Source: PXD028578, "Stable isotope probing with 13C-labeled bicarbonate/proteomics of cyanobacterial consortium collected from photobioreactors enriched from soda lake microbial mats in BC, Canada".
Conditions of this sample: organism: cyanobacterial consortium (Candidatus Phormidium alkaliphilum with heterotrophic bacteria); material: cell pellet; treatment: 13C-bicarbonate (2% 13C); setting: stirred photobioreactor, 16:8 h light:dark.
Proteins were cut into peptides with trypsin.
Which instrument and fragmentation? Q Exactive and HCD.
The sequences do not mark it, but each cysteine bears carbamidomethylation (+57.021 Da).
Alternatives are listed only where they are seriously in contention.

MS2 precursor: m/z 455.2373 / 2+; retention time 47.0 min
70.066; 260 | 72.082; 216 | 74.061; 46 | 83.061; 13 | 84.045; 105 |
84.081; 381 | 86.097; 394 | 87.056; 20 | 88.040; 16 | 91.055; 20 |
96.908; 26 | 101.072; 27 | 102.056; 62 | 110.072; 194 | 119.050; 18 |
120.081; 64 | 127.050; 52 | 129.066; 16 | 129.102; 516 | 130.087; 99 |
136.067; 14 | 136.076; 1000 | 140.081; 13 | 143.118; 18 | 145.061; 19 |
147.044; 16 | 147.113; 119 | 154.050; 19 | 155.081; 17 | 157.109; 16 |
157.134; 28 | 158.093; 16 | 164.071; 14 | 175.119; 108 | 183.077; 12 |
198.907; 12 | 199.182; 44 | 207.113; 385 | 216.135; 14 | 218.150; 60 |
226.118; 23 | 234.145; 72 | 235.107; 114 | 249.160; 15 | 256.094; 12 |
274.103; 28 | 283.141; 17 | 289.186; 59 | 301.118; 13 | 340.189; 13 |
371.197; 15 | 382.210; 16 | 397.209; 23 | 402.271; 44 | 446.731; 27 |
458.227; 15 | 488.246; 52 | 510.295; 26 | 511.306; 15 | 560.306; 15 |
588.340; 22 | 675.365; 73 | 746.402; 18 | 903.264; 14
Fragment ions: 147.11 y1 +K, 218.15 y2 +A, 289.19 y3 +A, 402.27 y4 +L, 588.34 y6 +GE, 675.37 y7 +S, 746.40 y8 +A, 235.11 b2 +YA, 129.10 y1-18, 130.09 y1-17, 207.11 a2, 446.73 precursor-17^2, 127.05 internal-SG-18, 145.06 internal-SG, 256.09 internal-SGE-18, 274.10 internal-SGE, 84.05 Imm-E-18, 84.08 Imm-K-17, 86.10 Imm-L/I, 102.06 Imm-E, 136.08 Imm-Y
Top hit: YASGELAAK
ID confidence: 99%
Mods: none
Elemental formula: C40H64N10O14
Precursor neutral mass: 908.460 Da